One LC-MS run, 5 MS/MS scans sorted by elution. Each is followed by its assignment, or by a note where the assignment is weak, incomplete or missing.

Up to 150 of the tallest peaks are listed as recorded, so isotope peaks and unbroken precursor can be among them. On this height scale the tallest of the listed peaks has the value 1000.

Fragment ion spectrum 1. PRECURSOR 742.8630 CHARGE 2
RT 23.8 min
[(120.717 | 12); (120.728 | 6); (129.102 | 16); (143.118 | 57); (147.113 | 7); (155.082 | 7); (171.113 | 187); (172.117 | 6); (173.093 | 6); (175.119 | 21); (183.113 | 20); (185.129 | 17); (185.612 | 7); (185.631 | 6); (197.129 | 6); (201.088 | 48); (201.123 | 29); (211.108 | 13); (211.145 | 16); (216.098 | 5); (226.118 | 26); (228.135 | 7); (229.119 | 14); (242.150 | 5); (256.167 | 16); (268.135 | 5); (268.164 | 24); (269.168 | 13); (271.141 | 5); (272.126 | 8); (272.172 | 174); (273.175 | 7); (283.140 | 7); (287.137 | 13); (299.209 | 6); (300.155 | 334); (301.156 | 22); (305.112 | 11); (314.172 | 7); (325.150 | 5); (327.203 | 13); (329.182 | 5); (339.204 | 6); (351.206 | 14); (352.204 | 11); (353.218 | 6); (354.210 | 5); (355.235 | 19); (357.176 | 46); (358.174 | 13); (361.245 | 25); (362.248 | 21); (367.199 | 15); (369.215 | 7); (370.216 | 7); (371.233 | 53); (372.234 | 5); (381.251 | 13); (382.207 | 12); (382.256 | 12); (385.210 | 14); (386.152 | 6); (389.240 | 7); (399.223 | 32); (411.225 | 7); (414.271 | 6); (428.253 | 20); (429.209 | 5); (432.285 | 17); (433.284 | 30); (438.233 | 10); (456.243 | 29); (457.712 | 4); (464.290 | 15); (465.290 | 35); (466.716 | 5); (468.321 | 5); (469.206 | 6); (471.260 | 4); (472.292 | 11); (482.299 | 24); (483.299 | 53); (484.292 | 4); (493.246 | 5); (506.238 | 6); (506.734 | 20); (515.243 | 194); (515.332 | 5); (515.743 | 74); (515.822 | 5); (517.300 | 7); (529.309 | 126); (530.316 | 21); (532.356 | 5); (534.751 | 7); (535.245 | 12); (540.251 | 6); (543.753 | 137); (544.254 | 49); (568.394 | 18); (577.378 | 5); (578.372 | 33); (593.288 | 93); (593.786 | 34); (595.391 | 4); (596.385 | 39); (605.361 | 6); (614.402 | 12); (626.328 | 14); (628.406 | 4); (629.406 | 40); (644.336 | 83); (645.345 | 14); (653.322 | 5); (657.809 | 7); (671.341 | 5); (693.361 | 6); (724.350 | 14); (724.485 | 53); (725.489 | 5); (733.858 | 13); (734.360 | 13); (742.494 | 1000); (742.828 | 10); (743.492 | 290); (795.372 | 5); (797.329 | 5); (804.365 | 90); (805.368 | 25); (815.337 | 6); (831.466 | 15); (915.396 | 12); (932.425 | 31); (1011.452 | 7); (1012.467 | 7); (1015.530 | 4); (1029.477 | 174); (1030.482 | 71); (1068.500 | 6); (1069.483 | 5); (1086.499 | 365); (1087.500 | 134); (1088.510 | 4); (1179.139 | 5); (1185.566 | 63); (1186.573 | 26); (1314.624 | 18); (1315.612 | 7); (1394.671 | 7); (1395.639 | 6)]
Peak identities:
ion	m/z
y1 +R	175.119
y2 +P	272.172
y4 +TV	472.292
y5 +G	529.309
y6 +N(+0.98)	644.336
y7 +C(+57.02)	804.365
y8 +Q	932.425
y8++	466.716
y9 +P	1029.477
y9++	515.243
y10 +G	1086.499
y10++	543.753
y11 +V	1185.566
y11++	593.288
y12++ +E	657.809
b2 +VA	171.113
b3 +E	300.155
b4 +V	399.223
b5 +G	456.243
y3-NH3	354.210
y6-H2O	626.328
y8-NH3	915.396
y8-H2O++	457.712
y9-H2O++	506.238
y9-NH3++	506.734
y10-H2O++	534.751
y10-NH3++	535.245
b5-H2O	438.233
a2	143.118
a5	428.253
parent-H2O++	733.858
GP internal	155.082
AE-CO internal	173.093
TV-H2O internal	183.113
VP internal	197.129
AE internal	201.088
TV internal	201.123
EV-H2O internal	211.108
PQ internal	226.118
EV internal	229.119
GPQ internal	283.140
AEVG internal	357.176
VGPQ internal	382.207
PQC(+57.02) internal	386.152
b2 M+1	172.117
y2 M+1	273.175
b3 M+1	301.156
y9++ M+1	515.743
y5 M+1	530.316
y10++ M+1	544.254
y11++ M+1	593.786
y6 M+1	645.345
parent-H2O++ M+1	734.360
y7 M+1	805.368
y9 M+1	1030.482
y10 M+1	1087.500
y10 M+2	1088.510
y11 M+1	1186.573
Call: VAEVGPQC(+57.02)N(+0.98)GTVPR
Probability: 0.99
Modified residues: carbamidomethylation on C8 and deamidation on N9
Precursor mass error: +1.7 ppm
Intensity explained: 56%

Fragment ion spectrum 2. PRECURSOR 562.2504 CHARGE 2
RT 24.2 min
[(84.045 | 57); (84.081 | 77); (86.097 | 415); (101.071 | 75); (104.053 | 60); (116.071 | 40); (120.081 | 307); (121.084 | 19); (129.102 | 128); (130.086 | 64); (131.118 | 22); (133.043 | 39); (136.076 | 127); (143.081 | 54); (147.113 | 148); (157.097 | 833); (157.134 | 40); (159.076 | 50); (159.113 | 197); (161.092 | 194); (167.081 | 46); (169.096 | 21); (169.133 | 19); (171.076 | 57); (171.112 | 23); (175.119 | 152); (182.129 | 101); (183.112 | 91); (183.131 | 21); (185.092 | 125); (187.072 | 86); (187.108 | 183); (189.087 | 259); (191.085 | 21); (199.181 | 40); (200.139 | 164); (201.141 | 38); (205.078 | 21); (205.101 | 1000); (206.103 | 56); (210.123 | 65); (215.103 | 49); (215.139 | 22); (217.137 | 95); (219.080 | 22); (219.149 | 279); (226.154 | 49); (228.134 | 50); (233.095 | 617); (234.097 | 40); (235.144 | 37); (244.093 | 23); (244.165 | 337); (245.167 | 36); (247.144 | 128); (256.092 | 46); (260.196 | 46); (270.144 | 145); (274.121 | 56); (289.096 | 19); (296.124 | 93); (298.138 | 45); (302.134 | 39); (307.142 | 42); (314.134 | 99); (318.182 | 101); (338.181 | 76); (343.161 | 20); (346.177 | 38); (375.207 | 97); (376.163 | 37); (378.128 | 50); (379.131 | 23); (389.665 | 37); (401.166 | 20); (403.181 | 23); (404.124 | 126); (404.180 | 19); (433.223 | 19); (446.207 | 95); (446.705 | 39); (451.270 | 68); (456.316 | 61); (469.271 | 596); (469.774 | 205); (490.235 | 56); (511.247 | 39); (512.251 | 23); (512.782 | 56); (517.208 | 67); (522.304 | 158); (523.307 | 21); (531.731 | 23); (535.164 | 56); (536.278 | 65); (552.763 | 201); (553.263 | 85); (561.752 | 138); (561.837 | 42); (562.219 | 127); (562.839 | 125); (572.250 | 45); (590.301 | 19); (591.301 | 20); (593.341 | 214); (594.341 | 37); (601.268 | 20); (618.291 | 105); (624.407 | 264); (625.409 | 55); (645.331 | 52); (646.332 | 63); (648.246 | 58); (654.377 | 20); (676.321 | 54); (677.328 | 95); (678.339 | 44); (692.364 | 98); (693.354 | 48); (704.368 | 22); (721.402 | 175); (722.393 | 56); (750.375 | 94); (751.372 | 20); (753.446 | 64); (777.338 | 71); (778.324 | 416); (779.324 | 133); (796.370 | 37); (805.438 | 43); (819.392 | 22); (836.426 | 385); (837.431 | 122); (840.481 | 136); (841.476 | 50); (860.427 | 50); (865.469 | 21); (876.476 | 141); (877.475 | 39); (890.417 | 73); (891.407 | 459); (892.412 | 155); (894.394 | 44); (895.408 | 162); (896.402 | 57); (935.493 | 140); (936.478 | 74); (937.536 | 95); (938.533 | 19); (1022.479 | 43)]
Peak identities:
ion	m/z
y1 +K	147.113
y2 +P	244.165
y3 +M	375.207
y4 +N(+0.98)	490.235
y5 +Q	618.291
y6 +C(+57.02)	778.324
y6++	389.665
y7 +I	891.407
y7++	446.207
b2 +TM	233.095
b3 +I	346.177
y1-H2O	129.102
y1-NH3	130.086
y2-H2O	226.154
y5-NH3	601.268
a2	205.101
a3	318.182
C(+57.02)QN(+0.98) internal	404.124
IC(+57.02)QN(+0.98) internal	517.208
C(+57.02)QN(+0.98)M internal	535.164
immonium Q-NH3	84.045
immonium K-NH3	84.081
immonium L/I	86.097
immonium Q	101.071
immonium M	104.053
immonium C(cam)	133.043
a2 M+1	206.103
b2 M+1	234.097
y2 M+1	245.167
y7++ M+1	446.705
y6 M+1	779.324
y7 M+1	892.412
Call: TMIC(+57.02)QN(+0.98)MPK
Probability: 0.95
Modified residues: carbamidomethylation on C4 and deamidation on N6
Precursor mass error: -0.8 ppm
Intensity explained: 33%

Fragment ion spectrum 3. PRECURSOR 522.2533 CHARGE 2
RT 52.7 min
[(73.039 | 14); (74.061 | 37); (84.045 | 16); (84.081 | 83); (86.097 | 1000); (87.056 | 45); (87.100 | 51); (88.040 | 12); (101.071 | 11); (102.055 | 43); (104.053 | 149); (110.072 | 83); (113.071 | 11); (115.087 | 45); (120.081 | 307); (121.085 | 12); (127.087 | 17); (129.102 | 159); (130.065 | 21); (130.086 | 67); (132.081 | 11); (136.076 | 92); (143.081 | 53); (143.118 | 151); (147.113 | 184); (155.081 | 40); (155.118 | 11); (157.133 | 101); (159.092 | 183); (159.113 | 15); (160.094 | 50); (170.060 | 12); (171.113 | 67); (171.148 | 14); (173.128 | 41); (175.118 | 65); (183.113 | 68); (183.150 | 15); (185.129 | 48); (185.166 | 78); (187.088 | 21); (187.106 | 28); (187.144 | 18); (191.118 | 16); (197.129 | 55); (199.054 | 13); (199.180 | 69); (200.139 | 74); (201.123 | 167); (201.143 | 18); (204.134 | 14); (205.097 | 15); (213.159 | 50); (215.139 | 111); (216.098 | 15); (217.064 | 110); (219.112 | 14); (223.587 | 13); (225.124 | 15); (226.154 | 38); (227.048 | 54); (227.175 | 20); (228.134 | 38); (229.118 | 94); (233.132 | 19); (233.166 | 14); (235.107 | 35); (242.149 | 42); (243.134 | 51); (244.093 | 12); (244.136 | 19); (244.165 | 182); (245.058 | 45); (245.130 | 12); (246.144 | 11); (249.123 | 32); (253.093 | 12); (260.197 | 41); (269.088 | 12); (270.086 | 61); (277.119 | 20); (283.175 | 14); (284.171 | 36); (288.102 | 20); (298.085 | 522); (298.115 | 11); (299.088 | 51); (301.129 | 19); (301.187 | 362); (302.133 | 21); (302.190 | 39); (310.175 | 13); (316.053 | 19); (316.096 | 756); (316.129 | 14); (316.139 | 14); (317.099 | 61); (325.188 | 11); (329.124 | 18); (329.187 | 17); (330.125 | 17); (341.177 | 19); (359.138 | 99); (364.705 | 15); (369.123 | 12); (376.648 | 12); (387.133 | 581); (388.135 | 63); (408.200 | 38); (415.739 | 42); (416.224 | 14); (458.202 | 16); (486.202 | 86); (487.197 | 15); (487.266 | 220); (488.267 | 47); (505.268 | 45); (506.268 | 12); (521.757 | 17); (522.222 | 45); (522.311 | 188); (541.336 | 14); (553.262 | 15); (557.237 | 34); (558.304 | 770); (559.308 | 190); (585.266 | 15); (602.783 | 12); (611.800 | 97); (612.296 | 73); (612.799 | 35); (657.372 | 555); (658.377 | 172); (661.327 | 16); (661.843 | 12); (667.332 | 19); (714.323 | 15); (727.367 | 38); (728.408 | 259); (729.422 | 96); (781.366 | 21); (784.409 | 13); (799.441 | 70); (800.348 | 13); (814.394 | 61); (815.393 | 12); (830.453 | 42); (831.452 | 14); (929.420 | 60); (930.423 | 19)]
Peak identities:
ion	m/z
y1 +K	147.113
y2 +P	244.165
y3 +G	301.187
y4 +W	487.266
y5 +A	558.304
y6 +V	657.372
y6++	329.187
y7 +A	728.408
y7++	364.705
y8 +A	799.441
b2 +C(+39.99)T	245.058
b3 +A	316.096
b4 +A	387.133
b5 +V	486.202
b6 +A	557.237
y1-H2O	129.102
y1-NH3	130.086
y2-H2O	226.154
y3-H2O	283.175
b2-H2O	227.048
b3-H2O	298.085
b4-H2O	369.123
a2	217.064
a3	288.102
a4	359.138
AA-CO internal	115.087
GP-CO internal	127.087
AA internal	143.081
AV-CO internal	143.118
GP internal	155.081
AV internal	171.113
AAV internal	242.149
immonium T	74.061
immonium K-NH3	84.081
immonium W	159.092
immonium W M+1	160.094
b3-H2O M+1	299.088
y3 M+1	302.190
b3 M+1	317.099
b4 M+1	388.135
y4 M+1	488.267
y5 M+1	559.308
y6 M+1	658.377
Call: C(+39.99)TAAVAWGPK
Probability: 0.75

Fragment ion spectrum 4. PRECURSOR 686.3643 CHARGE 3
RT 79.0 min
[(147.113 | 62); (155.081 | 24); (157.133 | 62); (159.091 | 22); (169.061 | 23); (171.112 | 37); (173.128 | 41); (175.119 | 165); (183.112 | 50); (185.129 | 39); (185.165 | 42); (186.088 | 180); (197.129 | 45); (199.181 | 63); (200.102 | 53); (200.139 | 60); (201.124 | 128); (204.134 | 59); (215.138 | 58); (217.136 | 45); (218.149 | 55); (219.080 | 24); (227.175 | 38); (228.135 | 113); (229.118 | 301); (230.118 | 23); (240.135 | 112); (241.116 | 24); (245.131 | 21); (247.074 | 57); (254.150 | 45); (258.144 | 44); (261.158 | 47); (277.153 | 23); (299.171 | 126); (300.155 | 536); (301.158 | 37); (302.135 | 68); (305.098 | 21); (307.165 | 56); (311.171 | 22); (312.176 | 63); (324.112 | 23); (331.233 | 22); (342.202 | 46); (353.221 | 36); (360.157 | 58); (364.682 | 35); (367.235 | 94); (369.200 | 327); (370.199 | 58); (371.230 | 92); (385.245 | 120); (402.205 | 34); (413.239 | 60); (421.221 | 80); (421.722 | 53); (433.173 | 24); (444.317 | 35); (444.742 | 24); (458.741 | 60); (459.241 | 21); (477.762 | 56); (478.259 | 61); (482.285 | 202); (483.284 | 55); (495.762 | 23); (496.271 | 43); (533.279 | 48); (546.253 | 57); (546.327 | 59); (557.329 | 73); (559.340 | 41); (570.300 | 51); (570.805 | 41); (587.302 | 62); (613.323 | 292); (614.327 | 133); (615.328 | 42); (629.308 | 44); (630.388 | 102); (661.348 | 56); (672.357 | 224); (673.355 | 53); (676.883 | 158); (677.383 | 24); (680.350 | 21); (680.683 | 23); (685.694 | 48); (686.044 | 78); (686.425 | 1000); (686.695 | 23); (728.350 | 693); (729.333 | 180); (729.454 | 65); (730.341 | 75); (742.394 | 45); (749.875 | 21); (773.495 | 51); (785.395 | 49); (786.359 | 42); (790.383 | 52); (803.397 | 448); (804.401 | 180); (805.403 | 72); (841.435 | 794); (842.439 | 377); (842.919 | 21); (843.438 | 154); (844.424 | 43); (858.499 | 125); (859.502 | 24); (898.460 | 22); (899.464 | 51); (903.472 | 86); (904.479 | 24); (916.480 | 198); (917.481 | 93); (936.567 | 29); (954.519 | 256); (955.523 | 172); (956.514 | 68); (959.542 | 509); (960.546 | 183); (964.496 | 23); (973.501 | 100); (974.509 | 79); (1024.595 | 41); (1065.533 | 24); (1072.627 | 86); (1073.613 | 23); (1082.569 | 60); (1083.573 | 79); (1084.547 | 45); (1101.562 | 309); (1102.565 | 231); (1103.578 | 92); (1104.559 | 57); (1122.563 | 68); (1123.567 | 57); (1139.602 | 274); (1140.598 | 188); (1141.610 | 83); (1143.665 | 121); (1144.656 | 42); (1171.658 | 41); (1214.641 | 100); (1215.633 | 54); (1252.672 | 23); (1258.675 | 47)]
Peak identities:
ion	m/z
y1 +R	175.119
y2 +H	312.176
y3 +G	369.200
y4 +L	482.285
y5 +M	613.323
y5++	307.165
y6 +D	728.350
y6++	364.682
y7 +L	841.435
y7++	421.221
y8 +I	954.519
y8++	477.762
y9 +Q	1082.569
y10 +G	1139.602
y10++	570.300
y11 +I	1252.672
y13++ +DM	749.875
y15++ +SV	842.919
y16++ +I	899.464
b2 +KE	258.144
b3 +I	371.230
b5 +SV	557.329
b6 +D	672.357
b7 +M	803.397
b7++	402.205
b8 +I	916.480
b8++	458.741
b9 +G	973.501
b10 +Q	1101.562
b11 +I	1214.641
y9-NH3++	533.279
y10-NH3	1122.563
b2-H2O	240.135
b2-NH3	241.116
b3-H2O	353.221
b7-H2O	785.395
b7-NH3	786.359
b8-H2O	898.460
b10-NH3	1084.547
parent+++	685.694
IG internal	171.112
IS-CO internal	173.128
IS-H2O internal	183.112
GQ internal	186.088
IL-CO internal	199.181
IS internal	201.124
MI-CO internal	217.136
DM-CO internal	219.080
IL internal	227.175
LD internal	229.118
MI internal	245.131
DM internal	247.074
IGQ internal	299.171
SVD internal	302.135
ILD internal	342.202
DMI internal	360.157
SVDM internal	433.173
y3 M+1	370.199
y7++ M+1	421.722
b8++ M+1	459.241
y8++ M+1	478.259
y4 M+1	483.284
y10++ M+1	570.805
y5 M+1	614.327
y5 M+2	615.328
b6 M+1	673.355
b7 M+1	804.401
b7 M+2	805.403
y7 M+1	842.439
y7 M+2	843.438
b8 M+1	917.481
y8 M+1	955.523
b9 M+1	974.509
y9 M+1	1083.573
b10 M+1	1102.565
y10-NH3 M+1	1123.567
y10 M+1	1140.598
y10 M+2	1141.610
Call: KEISVDMIGQILDMLGHR at M+2
Probability: 0.99
Modified residues: none
Intensity explained: 61%

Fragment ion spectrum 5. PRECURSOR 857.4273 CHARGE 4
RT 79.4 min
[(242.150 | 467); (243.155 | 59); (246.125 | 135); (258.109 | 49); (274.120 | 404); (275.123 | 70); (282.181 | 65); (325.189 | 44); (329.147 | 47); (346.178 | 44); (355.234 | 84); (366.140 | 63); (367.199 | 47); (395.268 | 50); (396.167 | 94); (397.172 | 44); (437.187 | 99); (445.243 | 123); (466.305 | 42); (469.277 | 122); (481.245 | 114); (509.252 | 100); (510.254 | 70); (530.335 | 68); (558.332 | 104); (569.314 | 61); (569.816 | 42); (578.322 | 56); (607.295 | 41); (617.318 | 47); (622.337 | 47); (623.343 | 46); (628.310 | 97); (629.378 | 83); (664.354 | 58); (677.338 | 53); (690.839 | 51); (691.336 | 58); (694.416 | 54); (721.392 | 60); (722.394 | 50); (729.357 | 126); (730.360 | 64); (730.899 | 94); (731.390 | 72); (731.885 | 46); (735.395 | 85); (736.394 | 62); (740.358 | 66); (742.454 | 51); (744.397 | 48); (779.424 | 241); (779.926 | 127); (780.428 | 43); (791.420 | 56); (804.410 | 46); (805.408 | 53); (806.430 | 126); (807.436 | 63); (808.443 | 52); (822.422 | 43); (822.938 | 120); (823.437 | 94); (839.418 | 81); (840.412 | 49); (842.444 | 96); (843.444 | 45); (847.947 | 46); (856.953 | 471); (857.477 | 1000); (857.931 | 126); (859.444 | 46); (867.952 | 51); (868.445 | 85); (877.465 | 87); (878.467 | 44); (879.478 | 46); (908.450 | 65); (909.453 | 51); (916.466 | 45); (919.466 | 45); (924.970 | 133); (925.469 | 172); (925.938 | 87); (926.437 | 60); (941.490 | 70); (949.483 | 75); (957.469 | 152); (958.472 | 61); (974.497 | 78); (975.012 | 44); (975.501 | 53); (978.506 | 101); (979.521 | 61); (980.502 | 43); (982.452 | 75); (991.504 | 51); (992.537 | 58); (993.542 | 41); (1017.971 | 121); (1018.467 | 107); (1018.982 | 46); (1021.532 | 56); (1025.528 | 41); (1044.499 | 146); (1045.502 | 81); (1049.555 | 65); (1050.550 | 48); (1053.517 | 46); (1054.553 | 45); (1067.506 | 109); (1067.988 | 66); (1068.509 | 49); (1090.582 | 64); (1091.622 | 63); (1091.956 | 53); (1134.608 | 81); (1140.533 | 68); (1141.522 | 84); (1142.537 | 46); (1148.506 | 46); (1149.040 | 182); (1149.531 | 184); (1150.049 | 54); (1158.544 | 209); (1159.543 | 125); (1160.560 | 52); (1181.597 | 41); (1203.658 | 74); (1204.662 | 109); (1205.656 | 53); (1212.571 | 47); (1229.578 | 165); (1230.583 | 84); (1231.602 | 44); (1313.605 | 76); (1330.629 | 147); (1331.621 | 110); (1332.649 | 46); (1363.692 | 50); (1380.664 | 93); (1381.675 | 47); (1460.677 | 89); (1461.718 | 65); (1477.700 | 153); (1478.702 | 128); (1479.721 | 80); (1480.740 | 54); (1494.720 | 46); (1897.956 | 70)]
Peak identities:
ion	m/z
y3 +GYK	367.199
y4 +N	481.245
y5 +F	628.310
y6 +T	729.357
y7 +L	842.444
y8 +D	957.469
y9 +S	1044.499
y10 +N	1158.544
y11 +A	1229.578
y12 +T	1330.629
y13 +F	1477.700
b2 +LQ	242.150
b3 +I	355.234
b4 +N	469.277
b16++	867.952
b17++ +N	924.970
b18++ +V	974.497
y10-H2O	1140.533
y10-NH3	1141.522
y12-NH3	1313.605
y13-NH3	1460.677
INP internal	325.189
b2 M+1	243.155
y6 M+1	730.360
y7 M+1	843.444
b16++ M+1	868.445
b17++ M+1	925.469
y8 M+1	958.472
y9 M+1	1045.502
y10 M+1	1159.543
y11 M+1	1230.583
y12 M+1	1331.621
y13 M+1	1478.702
Call: LQINPIEAMVHSSLSNNVFTANSDLTFNGYK at M+2
Probability: 0.98
Modified residues: none
Intensity explained: 28%

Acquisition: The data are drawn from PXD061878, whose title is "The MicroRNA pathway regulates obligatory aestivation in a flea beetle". Derived from Psylliodes chrysocephalus. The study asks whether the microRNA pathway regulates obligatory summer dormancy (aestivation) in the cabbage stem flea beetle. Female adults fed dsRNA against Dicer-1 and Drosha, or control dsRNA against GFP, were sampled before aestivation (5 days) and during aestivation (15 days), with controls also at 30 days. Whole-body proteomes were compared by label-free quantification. Experimental condition: material: whole body, adult females (pool of 4). Proteolysis was carried out with trypsin. Instrument used: Q Exactive. Fragmentation used: HCD.